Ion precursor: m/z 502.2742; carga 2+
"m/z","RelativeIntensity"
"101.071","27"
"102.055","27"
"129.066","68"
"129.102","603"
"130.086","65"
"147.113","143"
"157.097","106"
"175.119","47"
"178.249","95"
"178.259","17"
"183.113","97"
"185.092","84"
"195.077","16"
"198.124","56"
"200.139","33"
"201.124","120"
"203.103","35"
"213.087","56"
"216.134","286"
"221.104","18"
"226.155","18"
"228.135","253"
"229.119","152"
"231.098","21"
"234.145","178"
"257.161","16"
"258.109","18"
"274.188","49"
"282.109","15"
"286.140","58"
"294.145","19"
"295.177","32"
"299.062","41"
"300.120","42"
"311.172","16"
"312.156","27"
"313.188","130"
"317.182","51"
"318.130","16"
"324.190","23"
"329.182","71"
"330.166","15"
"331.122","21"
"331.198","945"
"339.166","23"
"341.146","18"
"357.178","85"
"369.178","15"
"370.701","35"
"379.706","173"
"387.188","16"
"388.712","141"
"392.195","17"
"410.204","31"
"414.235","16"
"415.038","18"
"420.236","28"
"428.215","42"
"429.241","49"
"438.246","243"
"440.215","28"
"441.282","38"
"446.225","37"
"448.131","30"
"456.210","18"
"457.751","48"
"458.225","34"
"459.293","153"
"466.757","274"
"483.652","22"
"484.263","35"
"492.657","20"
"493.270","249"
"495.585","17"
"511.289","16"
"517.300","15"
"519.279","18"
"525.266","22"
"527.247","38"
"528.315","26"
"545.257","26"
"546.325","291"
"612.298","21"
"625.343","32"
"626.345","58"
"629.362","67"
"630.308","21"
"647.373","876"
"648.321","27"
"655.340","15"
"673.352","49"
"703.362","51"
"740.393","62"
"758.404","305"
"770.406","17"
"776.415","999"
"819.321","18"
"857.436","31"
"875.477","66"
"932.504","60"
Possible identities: {"QEISSKKPS": "70%", "AGDIKTAAEK": "10%"}
What each peak is (best match): 331.198 -> y3 | 546.325 -> y5 | 493.270 -> prec-H2O²⁺ | 438.246 -> y8²⁺ | 459.293 -> y4 | 313.188 -> y3-H2O | 185.092 -> y2-H2O | 875.477 -> y8 | 317.182 -> y6²⁺ | 673.352 -> b6 | 429.241 -> y8-H2O²⁺ | 527.247 -> b5-H2O | 441.282 -> y4-H2O | 203.103 -> y2 | 458.225 -> b4 | 440.215 -> b4-H2O | 102.055 -> imm(E) | 312.156 -> internal EIS-H2O | 101.071 -> a1 | 545.257 -> b5 | 528.315 -> y5-H2O | 258.109 -> b2 | 330.166 -> internal EIS | 655.340 -> b6-H2O

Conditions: The sample comes from Homo sapiens. Digestion enzyme: trypsin. Acquired on Orbitrap Fusion Lumos with HCD.